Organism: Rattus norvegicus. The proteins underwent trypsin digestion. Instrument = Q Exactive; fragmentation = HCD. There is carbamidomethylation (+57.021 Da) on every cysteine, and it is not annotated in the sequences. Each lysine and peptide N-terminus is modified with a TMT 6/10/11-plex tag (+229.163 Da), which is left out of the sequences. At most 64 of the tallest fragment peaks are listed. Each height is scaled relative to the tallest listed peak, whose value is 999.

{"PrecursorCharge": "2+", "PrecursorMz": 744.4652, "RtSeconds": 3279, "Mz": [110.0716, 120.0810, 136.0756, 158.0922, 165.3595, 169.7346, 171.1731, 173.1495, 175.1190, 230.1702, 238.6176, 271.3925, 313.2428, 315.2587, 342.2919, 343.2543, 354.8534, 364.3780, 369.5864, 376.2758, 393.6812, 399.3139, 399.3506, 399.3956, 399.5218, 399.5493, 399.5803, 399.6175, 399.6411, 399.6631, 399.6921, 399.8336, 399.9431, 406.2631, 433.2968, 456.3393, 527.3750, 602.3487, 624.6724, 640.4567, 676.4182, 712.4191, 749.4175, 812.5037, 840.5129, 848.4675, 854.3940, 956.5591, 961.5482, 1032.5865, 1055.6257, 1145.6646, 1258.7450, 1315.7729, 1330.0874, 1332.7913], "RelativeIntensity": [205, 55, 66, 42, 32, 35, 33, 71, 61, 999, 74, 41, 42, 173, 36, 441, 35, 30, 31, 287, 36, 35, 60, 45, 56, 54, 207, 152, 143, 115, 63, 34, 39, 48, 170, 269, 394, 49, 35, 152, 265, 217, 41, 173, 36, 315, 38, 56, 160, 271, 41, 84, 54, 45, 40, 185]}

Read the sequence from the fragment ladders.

The precursor at m/z 744.4652, charge 2+, has a neutral mass of 1486.916 Da.

y series, read from the C-terminus, starting from water plus a proton (19.018):
y1 376.2758: +357.2580 = K(+229.16)
y2 433.2968: +57.0210 = G
y ion 676.4182: +243.1214 = possibly R + S (order not shown)
y ion 848.4675: +172.0493 = possibly D + G (order not shown)
y ion 961.5482: +113.0807 = L/I
y ion 1032.5865: +71.0383 = A
y ion 1145.6646: +113.0781 = L/I
From the final y ion to the whole peptide (MH+): 342.26 = L/I with the terminal +229.16

For the b series, read from the N-terminus and start from a proton (1.007):
b1 343.2543: +342.2470 = L/I with the terminal +229.16
b2 456.3393: +113.0850 = L/I
b3 527.3750: +71.0357 = A
b4 640.4567: +113.0817 = L/I
b6 812.5037: +172.0470 = possibly D + G (order not shown)
b8 956.5591: +144.0554 = possibly G + S (order not shown)
b9 1055.6257: +99.0666 = V
Gap from the last b ion to MH+ - H2O: 414.29 = possibly G + K(+229.16) (order not shown)

That gives LLAL[172.0470][144.0554]VGK; these steps do not settle the rest. L stands for leucine or isoleucine, which have the same mass.

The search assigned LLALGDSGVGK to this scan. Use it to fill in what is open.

GD weighs 172.048, for the gap of 172.0470.
SG weighs 144.053, for the gap of 144.0554.
Peptide mass: 1486.912 Da (calculated).

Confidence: 0.99
Ion assignments: 230.17 whole tag, 315.26 a1, 343.25 b1, 376.28 y1, 433.30 y2, 456.34 b2, 527.38 b3, 640.46 b4, 676.42 y5, 812.50 b6, 848.47 y7, 956.56 b8, 961.55 y8, 1032.59 y9, 1055.63 b9, 1145.66 y10